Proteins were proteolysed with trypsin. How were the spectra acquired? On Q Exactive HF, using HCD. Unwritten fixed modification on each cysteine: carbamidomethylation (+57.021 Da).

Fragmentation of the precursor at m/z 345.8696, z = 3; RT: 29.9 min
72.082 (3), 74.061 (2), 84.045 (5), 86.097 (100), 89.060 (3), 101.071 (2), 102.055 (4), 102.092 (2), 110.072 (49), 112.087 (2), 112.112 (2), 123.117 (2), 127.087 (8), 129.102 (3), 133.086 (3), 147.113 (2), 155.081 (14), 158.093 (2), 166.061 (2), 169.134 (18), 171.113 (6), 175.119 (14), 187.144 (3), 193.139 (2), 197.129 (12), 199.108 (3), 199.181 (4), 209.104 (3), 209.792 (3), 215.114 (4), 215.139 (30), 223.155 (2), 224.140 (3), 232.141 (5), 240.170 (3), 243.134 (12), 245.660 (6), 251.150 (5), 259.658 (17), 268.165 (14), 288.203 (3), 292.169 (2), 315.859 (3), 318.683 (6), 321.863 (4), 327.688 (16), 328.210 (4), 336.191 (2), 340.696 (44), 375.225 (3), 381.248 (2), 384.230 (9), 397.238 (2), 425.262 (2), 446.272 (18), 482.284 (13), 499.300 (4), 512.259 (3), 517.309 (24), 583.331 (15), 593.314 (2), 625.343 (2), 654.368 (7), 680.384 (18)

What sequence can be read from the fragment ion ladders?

The precursor ion at m/z 345.8696 carries charge 3+, so its neutral mass is 1034.587 Da.

y ladder as read from the C-terminus, with water plus a proton (19.018) as the base:
y1 175.119: +156.101 = R
y2 288.203: +113.084 = L/I
y3 425.262: +137.059 = H
y4 482.284: +57.022 = G
y5 583.331: +101.047 = T
y6 680.384: +97.053 = P
Remainder from the last y ion to MH+: 355.21 = residues not identified by this step

So far the sequence reads [gap 355.21]PTGHLR, with masses in place of the unread parts. L is written for L/I.

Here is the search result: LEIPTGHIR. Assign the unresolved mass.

- LEI: calculated 355.211, observed 355.21
Its calculated mass is 1034.587 Da, and the precursor gives 1034.587.

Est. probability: 0.99
Fragment assignments:
imm T: 74.06
imm E-H2O: 84.05
imm L/I: 86.10
imm E: 102.06
imm H: 110.07
imm R-NH3: 112.09
y1-NH3: 158.09
internal-PT-CO: 171.11
y1: 175.12
internal-PT: 199.11
a2: 215.14
internal-HI-CO: 223.16
b2: 243.13
internal-HI: 251.15
y2: 288.20
y5²⁺: 292.17
y6²⁺: 340.70
y7²⁺: 397.24
y3: 425.26
y4: 482.28
y5: 583.33
y6: 680.38